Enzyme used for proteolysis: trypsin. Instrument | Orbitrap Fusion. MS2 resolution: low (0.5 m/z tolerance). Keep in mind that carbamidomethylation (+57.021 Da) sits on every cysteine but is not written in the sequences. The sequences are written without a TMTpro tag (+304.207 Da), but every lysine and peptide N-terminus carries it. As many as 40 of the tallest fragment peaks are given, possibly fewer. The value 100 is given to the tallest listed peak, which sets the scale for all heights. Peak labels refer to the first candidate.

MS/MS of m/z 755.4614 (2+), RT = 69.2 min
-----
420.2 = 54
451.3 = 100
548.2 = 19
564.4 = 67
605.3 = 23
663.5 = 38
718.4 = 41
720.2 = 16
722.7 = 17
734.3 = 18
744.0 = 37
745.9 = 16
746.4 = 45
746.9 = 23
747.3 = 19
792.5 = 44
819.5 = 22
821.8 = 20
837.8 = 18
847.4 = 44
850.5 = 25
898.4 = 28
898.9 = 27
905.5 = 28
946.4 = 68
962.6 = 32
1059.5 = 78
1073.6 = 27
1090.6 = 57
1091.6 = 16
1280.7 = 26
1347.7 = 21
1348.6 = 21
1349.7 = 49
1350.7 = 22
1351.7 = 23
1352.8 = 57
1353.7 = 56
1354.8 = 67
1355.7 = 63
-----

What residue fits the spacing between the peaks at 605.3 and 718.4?
The gap equals 113.1 and corresponds to leucine or isoleucine (L/I), which has a residue mass of 113.1.

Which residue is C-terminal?
Lysine, symbol K.

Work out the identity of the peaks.
m/z 420.2: b1
m/z 451.3: y1
m/z 548.2: b2
m/z 564.4: y2
m/z 605.3: b3
m/z 663.5: y3
m/z 718.4: b4
m/z 746.4: prec-H2O++
m/z 792.5: y4
m/z 847.4: b5
m/z 905.5: y5
m/z 946.4: b6
m/z 962.6: y6
m/z 1059.5: b7
m/z 1073.6: y7-NH3
m/z 1090.6: y7
m/z 1091.6: y7 isotope

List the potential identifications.
DQGLEVLK [high, 99%]

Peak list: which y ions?
y1, y2, y3, y4, y5, y6 and y7.

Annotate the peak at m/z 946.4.
The peak at m/z 946.4 belongs to b6, i.e. the first 6 residues (DQGLEV), charge 1+.

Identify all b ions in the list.
b1, b2, b3, b4, b5, b6 and b7.

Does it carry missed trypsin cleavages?
Missed sites: 0.